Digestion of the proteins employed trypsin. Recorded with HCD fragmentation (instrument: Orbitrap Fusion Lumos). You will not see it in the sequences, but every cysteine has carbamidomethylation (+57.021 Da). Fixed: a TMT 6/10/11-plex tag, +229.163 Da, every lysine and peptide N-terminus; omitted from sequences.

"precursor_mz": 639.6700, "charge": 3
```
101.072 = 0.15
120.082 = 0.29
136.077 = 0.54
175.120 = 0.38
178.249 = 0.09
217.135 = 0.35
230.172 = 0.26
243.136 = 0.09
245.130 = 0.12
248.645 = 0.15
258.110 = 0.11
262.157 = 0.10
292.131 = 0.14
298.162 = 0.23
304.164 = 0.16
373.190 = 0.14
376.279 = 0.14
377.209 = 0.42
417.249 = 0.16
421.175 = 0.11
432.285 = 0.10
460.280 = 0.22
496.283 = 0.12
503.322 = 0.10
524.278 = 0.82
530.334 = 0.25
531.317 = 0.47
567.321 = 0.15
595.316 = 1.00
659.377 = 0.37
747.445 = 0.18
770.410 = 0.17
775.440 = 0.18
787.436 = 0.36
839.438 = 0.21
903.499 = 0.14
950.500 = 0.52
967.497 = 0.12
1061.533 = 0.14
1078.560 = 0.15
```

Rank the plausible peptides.
M[Oxidation]FAPFQYQELIER - 99%

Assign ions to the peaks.
175.120 [y1 +R]; 304.164 [y2 +E]; 417.249 [y3 +I]; 530.334 [y4 +L]; 659.377 [y5 +E]; 787.436 [y6 +Q]; 950.500 [y7 +Y]; 1078.560 [y8 +Q]; 377.209 [b1 +M[Oxidation]]; 524.278 [b2 +F]; 595.316 [b3 +A]; 839.438 [b5 +PF]; 967.497 [b6 +Q]; 770.410 [y6-NH3]; 1061.533 [y8-NH3]; 460.280 [b2-CH4SO]; 531.317 [b3-CH4SO]; 775.440 [b5-CH4SO]; 903.499 [b6-CH4SO]; 496.283 [a2]; 567.321 [a3]; 217.135 [internal PF-CO]; 243.136 [internal EL]; 245.130 [internal PF]; 258.110 [internal QE]; 292.131 [internal QY]; 373.190 [internal PFQ]; 421.175 [internal YQE]; 101.072 [imm(Q)]; 120.082 [imm(F)]; 136.077 [imm(Y)]; 230.172 [intact tag]

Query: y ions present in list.
y1, y2, y3, y4, y5, y6, y7 and y8.

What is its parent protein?
Probable nicotinate-nucleotide pyrophosphorylase [carboxylating] (Dhaf_0158, B8FZE3), residues 1 to 13.

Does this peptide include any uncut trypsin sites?
There are none.

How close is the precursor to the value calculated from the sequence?
The m/z calculates to 639.6641, so the error is +9.2 ppm.